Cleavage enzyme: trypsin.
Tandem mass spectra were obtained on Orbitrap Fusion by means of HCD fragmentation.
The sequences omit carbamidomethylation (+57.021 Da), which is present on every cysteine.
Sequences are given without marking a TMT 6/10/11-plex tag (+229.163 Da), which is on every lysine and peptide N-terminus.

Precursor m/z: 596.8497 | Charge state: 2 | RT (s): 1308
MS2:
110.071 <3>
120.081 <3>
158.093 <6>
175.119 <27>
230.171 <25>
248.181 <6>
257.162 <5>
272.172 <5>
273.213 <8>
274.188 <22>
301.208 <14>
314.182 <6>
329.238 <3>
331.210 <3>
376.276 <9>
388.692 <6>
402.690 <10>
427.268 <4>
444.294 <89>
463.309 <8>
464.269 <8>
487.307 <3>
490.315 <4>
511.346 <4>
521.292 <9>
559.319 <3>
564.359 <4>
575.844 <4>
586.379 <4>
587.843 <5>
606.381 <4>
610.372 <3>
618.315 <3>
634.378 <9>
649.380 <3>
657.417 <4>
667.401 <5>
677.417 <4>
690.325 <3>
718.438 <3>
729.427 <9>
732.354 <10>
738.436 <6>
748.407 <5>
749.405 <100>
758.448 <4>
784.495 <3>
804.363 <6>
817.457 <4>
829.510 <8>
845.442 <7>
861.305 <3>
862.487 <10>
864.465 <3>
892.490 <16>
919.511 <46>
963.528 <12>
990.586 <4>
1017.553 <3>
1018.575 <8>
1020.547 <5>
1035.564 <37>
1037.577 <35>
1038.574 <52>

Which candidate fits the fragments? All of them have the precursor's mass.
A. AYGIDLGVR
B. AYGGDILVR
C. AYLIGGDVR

A. Series b and y, matched ions: 15 for A, 9 for B and 8 for C.

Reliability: 99%
Peak identities: 749.41 is b5, 444.29 is y4, 919.51 is b7, 175.12 is y1, 230.17 is tag ion, 274.19 is y2, 892.49 is y8, 301.21 is b1, 862.49 is b6, 634.38 is b4, 521.29 is b3, 729.43 is y7, 464.27 is b2, 1018.58 is b8, 273.21 is a1, 158.09 is y1-NH3, 314.18 is y3-NH3, 587.84 is precursor-H2O^2, 257.16 is y2-NH3, 606.38 is a4, 427.27 is y4-NH3, 990.59 is a8, 559.32 is y5, 331.21 is y3